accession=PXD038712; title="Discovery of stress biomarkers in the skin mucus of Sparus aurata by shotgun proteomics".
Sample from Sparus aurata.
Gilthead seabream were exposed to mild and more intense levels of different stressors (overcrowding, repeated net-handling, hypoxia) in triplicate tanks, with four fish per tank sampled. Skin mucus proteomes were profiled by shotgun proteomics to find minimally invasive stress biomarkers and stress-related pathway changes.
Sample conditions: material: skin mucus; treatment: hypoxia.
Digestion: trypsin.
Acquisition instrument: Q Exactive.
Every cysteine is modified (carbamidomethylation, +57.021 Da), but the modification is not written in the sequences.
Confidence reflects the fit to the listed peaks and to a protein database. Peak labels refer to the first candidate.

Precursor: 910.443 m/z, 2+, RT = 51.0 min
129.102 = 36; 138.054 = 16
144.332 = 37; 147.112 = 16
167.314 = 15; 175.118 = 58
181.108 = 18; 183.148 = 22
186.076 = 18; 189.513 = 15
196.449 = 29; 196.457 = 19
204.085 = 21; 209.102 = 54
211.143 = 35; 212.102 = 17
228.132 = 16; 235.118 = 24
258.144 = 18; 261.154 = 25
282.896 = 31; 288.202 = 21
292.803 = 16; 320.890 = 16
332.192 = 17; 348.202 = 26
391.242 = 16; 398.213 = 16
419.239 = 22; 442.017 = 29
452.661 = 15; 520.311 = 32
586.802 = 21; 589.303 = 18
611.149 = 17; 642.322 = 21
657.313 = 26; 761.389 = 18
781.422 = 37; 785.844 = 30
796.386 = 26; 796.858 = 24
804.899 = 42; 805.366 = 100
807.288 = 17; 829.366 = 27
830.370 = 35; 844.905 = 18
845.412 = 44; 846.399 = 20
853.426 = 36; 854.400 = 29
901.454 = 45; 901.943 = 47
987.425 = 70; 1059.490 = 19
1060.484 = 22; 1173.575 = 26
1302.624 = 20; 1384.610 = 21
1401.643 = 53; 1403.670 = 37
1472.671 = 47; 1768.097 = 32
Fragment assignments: 147.112 (y1 +K), 261.154 (y2 +N), 398.213 (y3 +H), 657.313 (y5 +MQ), 1059.490 (y9), 1401.643 (y13), 1472.671 (y14 +A), 805.366 (y15²⁺ +H), 211.143 (b2 +LP), 348.202 (b3 +H), 419.239 (b4 +A), 761.389 (b8), 129.102 (y1-H2O), 1384.610 (y13-NH3), 796.858 (y15-NH3²⁺), 183.148 (a2), 391.242 (a4), 1060.484 (y9 M+1)
Top candidate: LPHAGGEVSLSDMQHNK (confidence 0.99)
PTMs: none; Formula: C76H122N24O26S; Matched intensity: 30%; Bonds covered: 8 of 16; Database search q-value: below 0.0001; Protein match: Cystatin-B (LOC115570104, A0A671WCN9); Protein positions: 75-91; Precursor neutral mass: 1818.871 Da